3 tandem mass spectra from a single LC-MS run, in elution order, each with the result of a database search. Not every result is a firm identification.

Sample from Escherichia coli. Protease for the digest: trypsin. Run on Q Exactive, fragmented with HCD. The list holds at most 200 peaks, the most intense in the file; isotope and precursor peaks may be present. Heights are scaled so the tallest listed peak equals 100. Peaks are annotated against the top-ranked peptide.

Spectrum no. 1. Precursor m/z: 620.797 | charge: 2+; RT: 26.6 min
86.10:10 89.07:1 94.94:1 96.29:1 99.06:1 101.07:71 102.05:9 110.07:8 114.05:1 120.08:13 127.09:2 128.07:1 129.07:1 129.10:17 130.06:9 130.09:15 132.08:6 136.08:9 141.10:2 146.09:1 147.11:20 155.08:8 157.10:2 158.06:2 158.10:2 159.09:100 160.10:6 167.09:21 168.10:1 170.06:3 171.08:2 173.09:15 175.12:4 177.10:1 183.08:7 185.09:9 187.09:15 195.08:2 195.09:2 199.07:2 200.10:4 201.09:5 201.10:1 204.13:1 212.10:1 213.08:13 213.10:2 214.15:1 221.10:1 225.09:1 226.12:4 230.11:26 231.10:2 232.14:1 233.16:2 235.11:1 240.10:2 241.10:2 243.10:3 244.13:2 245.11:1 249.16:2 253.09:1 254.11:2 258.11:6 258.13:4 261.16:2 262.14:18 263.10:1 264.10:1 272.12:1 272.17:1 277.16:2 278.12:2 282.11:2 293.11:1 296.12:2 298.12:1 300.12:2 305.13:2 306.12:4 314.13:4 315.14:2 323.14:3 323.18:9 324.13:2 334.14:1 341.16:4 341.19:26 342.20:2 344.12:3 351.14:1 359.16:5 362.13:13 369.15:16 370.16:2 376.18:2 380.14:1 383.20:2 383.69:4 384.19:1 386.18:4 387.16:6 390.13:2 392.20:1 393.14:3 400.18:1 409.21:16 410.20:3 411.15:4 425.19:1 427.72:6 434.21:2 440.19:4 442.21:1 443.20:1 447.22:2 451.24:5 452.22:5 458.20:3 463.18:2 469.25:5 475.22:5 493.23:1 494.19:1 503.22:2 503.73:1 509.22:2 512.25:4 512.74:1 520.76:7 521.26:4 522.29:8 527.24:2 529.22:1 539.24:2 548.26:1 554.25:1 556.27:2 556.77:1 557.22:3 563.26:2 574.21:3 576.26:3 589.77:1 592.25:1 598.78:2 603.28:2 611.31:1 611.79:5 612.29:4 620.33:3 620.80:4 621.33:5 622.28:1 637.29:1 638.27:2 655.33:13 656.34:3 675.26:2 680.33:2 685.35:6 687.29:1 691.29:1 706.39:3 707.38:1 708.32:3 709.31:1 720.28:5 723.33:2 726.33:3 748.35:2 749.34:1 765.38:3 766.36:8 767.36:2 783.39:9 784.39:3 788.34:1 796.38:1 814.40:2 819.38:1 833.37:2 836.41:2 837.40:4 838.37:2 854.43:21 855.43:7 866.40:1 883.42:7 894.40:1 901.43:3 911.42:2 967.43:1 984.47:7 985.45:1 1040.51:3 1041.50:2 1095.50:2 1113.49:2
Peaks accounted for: immonium Q at 101.07; a1 at 102.05; immonium H at 110.07; y1-H2O at 129.10; y1-NH3 at 130.09; y1 at 147.11; immonium W at 159.09; immonium W isotope at 160.10; a2 at 173.09; b2-H2O at 183.08; AQ internal at 200.10; b2 at 201.09; AQ internal isotope at 201.10; AW internal at 258.13; y2-H2O at 323.18; y2 at 341.19; y2 isotope at 342.20; b3-H2O at 369.15; b3-H2O isotope at 370.16; y5-NH3++ at 383.69; y5-NH3++ isotope at 384.19; WAQ internal at 386.18; b3 at 387.16; y5++ at 392.20; y6++ at 427.72; b4-H2O at 440.19; QWQ internal at 443.20; y3-H2O at 451.24; y3-NH3 at 452.22; b4 at 458.20; y3 at 469.25; WQH(cam) internal at 509.22; y7++ at 520.76; y7++ isotope at 521.26; y8++ at 556.27; y8++ isotope at 556.77; precursor-H2O++ at 611.79; precursor-H2O++ isotope at 612.29; precursor++ at 620.80; y4 at 655.33; y4 isotope at 656.34; y5-NH3 at 766.36; y5 at 783.39; y5 isotope at 784.39; y6-NH3 at 837.40; y6 at 854.43; y6 isotope at 855.43; y7 at 1040.51; y7 isotope at 1041.50
ID: EAWAQWQH(cam)K [90%]
Share of listed intensity explained: 51%
Cleavages seen: 8 of 8
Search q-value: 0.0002
Source protein: Probable Fe(2+)-trafficking protein (yggX, P0A8P4)

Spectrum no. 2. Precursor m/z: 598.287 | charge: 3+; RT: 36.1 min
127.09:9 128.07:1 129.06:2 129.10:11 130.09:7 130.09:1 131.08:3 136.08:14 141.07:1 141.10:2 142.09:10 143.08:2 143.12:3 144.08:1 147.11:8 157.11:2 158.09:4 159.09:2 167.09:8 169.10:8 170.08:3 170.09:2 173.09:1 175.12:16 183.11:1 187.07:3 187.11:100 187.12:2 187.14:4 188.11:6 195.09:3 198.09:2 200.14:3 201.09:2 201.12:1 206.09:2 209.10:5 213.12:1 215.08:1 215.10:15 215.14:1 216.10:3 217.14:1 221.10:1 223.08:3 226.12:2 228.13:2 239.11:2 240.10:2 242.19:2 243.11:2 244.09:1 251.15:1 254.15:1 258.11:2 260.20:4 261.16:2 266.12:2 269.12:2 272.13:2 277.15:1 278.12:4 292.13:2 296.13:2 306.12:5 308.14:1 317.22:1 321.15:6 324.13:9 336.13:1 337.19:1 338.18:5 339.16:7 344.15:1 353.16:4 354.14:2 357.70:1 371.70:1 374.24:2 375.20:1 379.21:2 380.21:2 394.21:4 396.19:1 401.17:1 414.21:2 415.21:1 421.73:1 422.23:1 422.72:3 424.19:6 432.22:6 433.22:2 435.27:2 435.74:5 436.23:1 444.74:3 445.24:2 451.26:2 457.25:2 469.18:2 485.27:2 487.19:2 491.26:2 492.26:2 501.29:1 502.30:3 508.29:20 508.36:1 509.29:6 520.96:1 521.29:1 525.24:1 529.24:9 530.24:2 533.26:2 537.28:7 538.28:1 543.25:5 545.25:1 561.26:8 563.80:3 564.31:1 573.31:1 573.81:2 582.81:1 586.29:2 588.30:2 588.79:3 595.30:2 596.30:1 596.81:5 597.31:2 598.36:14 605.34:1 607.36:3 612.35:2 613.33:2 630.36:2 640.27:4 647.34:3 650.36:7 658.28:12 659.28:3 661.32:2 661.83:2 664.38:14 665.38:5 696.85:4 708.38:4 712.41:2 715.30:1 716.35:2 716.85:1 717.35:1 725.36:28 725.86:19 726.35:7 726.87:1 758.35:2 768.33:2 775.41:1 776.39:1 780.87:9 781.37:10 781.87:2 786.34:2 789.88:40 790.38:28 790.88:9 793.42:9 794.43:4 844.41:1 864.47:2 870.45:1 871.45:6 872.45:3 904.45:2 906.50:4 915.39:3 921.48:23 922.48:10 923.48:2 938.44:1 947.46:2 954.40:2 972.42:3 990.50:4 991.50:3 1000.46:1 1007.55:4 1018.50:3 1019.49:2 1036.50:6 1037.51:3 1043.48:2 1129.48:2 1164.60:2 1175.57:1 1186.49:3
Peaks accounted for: GA internal at 129.06; immonium Y at 136.08; y1-H2O at 157.11; y1-NH3 at 158.09; AE-CO internal at 173.09; y1 at 175.12; EG internal at 187.07; a2 at 187.11; a2 isotope at 188.11; AE internal at 201.09; b2 at 215.10; EGA-H2O internal at 240.10; N(deam)GA internal at 244.09; EGA internal at 258.11; RN(deam) internal at 272.13; LY internal at 277.15; y2-NH3 at 321.15; y2 at 338.18; b3 at 344.15; GAER internal at 414.21; GAER internal isotope at 415.21; y3 at 451.26; y4-NH3 at 491.26; y4 at 508.29; y4 isotope at 509.29; y11-NH3++ at 588.30; y5 at 607.36; y12++ at 661.32; y12++ isotope at 661.83; y6 at 664.38; y6 isotope at 665.38; y13++ at 696.85; y14-H2O++ at 716.35; y14-H2O++ isotope at 716.85; y14++ at 725.36; y14++ isotope at 725.86; y14++ 2nd isotope at 726.35; y7-H2O at 775.41; y7-NH3 at 776.39; y15-H2O++ at 780.87; y15-NH3++ at 781.37; y15-NH3++ isotope at 781.87; y15++ at 789.88; y15++ isotope at 790.38; y15++ 2nd isotope at 790.88; y7 at 793.42; y7 isotope at 794.43; y9-NH3 at 904.45; y9 at 921.48; y9 isotope at 922.48; y9 2nd isotope at 923.48; y10-H2O at 1018.50; y10 at 1036.50; y10 isotope at 1037.51; y11-NH3 at 1175.57; b12 at 1186.49
ID: DVEGAERN(deam)GAEGVGLYR [98%]
Share of listed intensity explained: 53%
Cleavages seen: 13 of 16
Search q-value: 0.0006
Source protein: Phosphoenolpyruvate-protein phosphotransferase (ptsI, P08839)

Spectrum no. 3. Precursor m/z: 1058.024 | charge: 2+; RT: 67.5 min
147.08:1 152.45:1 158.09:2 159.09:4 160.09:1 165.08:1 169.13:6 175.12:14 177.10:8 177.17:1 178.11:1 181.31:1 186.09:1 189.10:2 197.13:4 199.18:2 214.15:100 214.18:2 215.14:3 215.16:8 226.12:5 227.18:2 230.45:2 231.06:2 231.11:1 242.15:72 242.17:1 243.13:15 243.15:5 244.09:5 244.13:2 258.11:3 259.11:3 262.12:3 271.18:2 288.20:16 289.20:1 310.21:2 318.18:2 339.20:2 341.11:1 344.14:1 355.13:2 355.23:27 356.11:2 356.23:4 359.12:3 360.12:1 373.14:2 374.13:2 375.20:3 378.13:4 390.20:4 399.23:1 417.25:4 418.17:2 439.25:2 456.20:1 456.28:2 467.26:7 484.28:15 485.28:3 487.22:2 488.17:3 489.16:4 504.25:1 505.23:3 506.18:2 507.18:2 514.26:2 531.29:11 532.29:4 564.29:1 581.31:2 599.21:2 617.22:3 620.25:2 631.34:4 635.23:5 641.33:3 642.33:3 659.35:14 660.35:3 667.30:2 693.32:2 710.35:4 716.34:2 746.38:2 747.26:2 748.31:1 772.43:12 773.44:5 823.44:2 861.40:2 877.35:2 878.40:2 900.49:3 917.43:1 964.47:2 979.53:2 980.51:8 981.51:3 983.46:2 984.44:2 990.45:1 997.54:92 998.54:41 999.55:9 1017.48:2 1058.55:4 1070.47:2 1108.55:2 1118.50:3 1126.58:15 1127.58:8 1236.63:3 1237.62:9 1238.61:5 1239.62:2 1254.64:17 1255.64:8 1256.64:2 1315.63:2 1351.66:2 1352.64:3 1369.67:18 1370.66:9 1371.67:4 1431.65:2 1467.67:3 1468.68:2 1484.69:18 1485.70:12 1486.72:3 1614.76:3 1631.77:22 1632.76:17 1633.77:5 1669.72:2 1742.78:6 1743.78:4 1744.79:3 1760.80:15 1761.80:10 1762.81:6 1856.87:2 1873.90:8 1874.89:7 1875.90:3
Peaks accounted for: y1-NH3 at 158.09; y1 at 175.12; LL-CO internal at 199.18; a2 at 214.15; LE-CO internal at 215.14; a2 isotope at 215.16; PQ internal at 226.12; LL internal at 227.18; DD internal at 231.06; b2 at 242.15; LE internal at 243.13; b2 isotope at 243.15; DQ internal at 244.09; LE internal isotope at 244.13; QE internal at 258.11; y2-NH3 at 271.18; y2 at 288.20; PQL internal at 339.20; b3 at 355.23; DDQ internal at 359.12; FDD internal at 378.13; LEF internal at 390.20; y3-H2O at 399.23; y3 at 417.25; a4 at 456.28; PQLQ internal at 467.26; b4 at 484.28; b4 isotope at 485.28; FDDQ internal at 506.18; y4-NH3 at 514.26; y4 at 531.29; y4 isotope at 532.29; b5 at 631.34; y5-H2O at 641.33; y5-NH3 at 642.33; y5 at 659.35; y5 isotope at 660.35; PQLQNE internal at 710.35; y6 at 772.43; y6 isotope at 773.44; b7 at 861.40; y7 at 900.49; y8-H2O at 979.53; y8-NH3 at 980.51; y8-NH3 isotope at 981.51; y8 at 997.54; y8 isotope at 998.54; y8 2nd isotope at 999.55; b9 at 1118.50; y9 at 1126.58; y9 isotope at 1127.58; y10-H2O at 1236.63; y10-NH3 at 1237.62; y10-NH3 isotope at 1238.61; y10-NH3 2nd isotope at 1239.62; y10 at 1254.64; y10 isotope at 1255.64; y10 2nd isotope at 1256.64; y11-H2O at 1351.66; y11-NH3 at 1352.64; y11 at 1369.67; y12-NH3 at 1467.67; y12-NH3 isotope at 1468.68; y12 at 1484.69; y12 isotope at 1485.70; y13 at 1631.77; y13 isotope at 1632.76; y13 2nd isotope at 1633.77; y14-H2O at 1742.78; y14-H2O isotope at 1743.78; y14-H2O 2nd isotope at 1744.79; y14 at 1760.80; y14 isotope at 1761.80; y14 2nd isotope at 1762.81; y15-NH3 at 1856.87; y15 at 1873.90; y15 isotope at 1874.89; y15 2nd isotope at 1875.90
ID: (cam)-ALLEFDDQEPQLQNEIR [70%]; else something unlisted [30%]